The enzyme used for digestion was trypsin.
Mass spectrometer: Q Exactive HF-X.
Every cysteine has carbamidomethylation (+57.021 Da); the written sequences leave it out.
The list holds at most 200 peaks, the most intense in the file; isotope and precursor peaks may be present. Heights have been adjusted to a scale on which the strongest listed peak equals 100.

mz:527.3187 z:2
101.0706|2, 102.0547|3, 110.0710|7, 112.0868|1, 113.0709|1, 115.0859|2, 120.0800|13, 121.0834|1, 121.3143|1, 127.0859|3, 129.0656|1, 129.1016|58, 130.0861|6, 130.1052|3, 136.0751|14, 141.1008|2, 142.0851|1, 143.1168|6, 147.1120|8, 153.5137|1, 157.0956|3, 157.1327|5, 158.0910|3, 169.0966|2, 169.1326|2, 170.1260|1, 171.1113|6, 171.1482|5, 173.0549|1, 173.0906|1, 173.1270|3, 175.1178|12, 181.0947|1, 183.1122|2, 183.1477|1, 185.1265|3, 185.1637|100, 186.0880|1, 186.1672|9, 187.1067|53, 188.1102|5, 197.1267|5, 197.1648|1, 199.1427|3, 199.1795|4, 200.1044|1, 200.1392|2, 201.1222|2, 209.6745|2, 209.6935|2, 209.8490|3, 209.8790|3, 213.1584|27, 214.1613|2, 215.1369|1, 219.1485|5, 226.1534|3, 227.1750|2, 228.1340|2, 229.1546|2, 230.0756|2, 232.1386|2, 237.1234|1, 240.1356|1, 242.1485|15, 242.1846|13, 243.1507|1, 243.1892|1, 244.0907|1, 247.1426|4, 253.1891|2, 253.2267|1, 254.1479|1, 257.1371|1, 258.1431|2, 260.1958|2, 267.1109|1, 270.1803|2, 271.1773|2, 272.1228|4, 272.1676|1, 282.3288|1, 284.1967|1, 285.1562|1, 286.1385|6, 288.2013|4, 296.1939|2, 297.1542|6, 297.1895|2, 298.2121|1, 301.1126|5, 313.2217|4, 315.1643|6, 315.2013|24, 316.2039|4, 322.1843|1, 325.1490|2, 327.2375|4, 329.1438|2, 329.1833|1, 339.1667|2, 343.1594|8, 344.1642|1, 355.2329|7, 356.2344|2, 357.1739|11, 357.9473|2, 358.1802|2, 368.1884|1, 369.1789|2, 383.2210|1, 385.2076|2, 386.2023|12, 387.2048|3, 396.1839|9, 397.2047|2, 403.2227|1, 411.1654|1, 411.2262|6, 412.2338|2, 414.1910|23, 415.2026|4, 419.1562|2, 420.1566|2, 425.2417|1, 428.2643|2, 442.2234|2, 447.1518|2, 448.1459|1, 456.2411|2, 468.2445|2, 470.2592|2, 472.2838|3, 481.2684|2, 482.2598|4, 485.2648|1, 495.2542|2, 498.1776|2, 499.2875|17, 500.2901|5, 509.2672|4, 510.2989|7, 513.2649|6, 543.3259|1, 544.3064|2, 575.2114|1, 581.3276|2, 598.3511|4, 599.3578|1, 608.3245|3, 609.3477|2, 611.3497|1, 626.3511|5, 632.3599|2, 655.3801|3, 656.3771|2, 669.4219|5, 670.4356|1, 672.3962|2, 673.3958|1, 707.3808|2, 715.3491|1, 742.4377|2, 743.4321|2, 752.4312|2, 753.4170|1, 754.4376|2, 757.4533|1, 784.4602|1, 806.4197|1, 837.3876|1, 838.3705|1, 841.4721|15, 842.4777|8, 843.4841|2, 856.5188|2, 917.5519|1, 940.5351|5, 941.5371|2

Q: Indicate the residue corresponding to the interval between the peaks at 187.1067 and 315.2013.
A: Observed 128.0946, residue mass 128.0950, matched to lysine (K).

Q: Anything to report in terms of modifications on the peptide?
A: No reportable modification.

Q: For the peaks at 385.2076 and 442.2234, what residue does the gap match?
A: With a residue mass of 57.0215, glycine (G) matches the gap of 57.0158.

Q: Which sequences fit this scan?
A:
* IVGDGIAIKPA (0.98)

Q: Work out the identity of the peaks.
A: 169.0966 is y2-18, 185.1637 is a2, 186.1672 is a2 13C, 187.1067 is y2, 188.1102 is y2 13C, 213.1584 is b2, 214.1613 is b2 13C, 230.0756 is GDG internal, 242.1485 is GIA internal, 242.1846 is a3, 243.1507 is GIA internal 13C, 243.1892 is a3 13C, 270.1803 is b3, 272.1228 is VGD internal, 286.1385 is DGI internal, 297.1895 is y3-18, 298.2121 is IAI internal, 313.2217 is AIK internal, 315.2013 is y3, 316.2039 is y3 13C, 329.1438 is VGDG internal, 343.1594 is GDGI internal, 344.1642 is GDGI internal 13C, 355.2329 is GIAI internal, 356.2344 is GIAI internal 13C, 357.1739 is DGIA internal, 358.1802 is DGIA internal 13C, 385.2076 is b4, 442.2234 is b5, 598.3511 is a7, 599.3578 is a7 13C, 608.3245 is b7-18, 626.3511 is b7, 669.4219 is y7, 784.4602 is y8, 841.4721 is y9, 842.4777 is y9 13C, 843.4841 is y9 13C2, 940.5351 is y10, 941.5371 is y10 13C